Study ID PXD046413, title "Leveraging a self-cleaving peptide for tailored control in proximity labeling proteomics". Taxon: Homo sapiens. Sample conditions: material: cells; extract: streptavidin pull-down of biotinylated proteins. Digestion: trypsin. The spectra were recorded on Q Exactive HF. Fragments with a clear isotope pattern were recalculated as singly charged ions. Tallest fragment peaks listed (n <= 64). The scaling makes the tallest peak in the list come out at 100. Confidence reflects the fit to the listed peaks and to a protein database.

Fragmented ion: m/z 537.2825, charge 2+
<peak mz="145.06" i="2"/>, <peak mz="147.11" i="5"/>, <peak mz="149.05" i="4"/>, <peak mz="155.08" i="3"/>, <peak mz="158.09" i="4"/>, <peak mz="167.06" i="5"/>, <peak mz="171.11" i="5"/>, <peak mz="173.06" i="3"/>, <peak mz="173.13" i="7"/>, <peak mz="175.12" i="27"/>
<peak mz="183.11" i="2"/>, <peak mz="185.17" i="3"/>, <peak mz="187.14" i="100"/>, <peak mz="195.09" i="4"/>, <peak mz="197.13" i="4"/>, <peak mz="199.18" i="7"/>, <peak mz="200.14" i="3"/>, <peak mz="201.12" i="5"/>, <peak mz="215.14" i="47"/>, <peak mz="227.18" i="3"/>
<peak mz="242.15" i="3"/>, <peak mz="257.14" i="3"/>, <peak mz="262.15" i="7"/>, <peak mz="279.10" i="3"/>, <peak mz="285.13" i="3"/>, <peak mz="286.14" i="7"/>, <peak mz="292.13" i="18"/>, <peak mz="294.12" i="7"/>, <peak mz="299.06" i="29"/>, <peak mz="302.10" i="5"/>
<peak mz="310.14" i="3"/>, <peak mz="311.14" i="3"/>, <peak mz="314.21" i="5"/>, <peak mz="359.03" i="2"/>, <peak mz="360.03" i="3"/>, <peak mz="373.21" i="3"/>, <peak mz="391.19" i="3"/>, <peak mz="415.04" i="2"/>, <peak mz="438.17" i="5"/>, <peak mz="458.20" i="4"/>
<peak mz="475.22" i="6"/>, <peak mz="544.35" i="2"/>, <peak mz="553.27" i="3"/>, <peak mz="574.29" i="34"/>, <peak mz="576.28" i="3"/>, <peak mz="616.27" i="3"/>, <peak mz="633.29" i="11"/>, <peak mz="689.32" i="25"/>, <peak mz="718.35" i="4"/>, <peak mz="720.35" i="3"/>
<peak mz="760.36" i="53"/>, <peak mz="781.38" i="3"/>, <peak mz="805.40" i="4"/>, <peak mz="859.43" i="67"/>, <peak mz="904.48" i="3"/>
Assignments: y1 at 175.12; y4 at 475.22; y5 at 574.29; y6 at 689.32; y7 at 760.36; y8 at 859.43; b2 at 215.14; b3 at 314.21; y1-NH3 at 158.09; y4-NH3 at 458.20; b2-H2O at 197.13; a2 at 187.14; int VA at 171.11; int VAD at 286.14
Proposed peptide: TLVADVNADR [99%]
Mods: none
Chemical formula: C44H76N14O17
Monoisotopic mass: 1072.5513 Da
Intensity explained: 66%
Backbone bonds with an ion: 6 of 9
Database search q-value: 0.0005
Protein: Gamma-interferon-inducible protein 16 (IFI16, Q16666)
Residues: 648-657
Protein's organism: Homo sapiens
Precursor neutral mass: 1072.550 Da
Cleavage: one end was not made by the enzyme
Residues whose order the peaks leave open: T1-L2, N7-D9